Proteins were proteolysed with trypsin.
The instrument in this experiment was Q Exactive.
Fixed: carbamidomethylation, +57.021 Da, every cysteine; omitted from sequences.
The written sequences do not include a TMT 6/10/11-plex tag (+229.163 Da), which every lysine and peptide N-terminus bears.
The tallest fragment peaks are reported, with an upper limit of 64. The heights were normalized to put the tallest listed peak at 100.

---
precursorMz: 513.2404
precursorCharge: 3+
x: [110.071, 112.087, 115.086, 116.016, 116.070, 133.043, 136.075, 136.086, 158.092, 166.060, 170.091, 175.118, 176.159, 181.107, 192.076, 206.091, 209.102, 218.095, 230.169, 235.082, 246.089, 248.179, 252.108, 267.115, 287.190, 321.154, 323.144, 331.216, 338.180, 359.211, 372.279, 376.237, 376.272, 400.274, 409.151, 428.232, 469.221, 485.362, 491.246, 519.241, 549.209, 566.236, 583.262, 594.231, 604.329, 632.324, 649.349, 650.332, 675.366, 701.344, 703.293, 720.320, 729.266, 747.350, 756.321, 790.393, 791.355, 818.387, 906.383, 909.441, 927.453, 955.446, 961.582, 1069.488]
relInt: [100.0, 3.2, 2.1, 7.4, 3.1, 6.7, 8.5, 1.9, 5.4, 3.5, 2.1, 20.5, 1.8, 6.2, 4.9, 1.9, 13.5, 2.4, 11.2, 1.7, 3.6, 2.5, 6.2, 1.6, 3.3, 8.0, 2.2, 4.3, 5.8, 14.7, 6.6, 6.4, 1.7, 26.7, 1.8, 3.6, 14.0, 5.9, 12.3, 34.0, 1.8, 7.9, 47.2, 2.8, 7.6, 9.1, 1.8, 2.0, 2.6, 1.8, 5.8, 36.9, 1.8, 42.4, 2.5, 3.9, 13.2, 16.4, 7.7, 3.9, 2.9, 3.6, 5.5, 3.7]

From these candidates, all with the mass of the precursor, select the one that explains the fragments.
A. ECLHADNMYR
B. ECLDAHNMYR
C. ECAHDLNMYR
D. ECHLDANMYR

Choose B, ECLDAHNMYR. Matched ions (b and y): 10 for A, 14 for B, 8 for C and 8 for D.

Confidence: confident
Fragment annotation: 175.12 (y1); 338.18 (y2); 469.22 (y3); 583.26 (y4); 720.32 (y5); 791.36 (y6); 906.38 (y7); 359.21 (b1); 519.24 (b2); 632.32 (b3); 747.35 (b4); 818.39 (b5); 955.45 (b6); 1069.49 (b7); 158.09 (y1-NH3); 321.15 (y2-NH3); 566.24 (y4-NH3); 703.29 (y5-NH3); 331.22 (a1); 491.25 (a2); 604.33 (a3); 790.39 (a5); 927.45 (a6); 181.11 (int(AH-CO)); 209.10 (int(AH)); 218.10 (int(NM-CO)); 246.09 (int(NM)); 252.11 (int(HN)); 323.14 (int(AHN)); 409.15 (int(NMY)); 110.07 (imm. H); 112.09 (imm. R-NH3); 133.04 (imm. C(cam)); 136.08 (imm. Y); 230.17 (intact tag)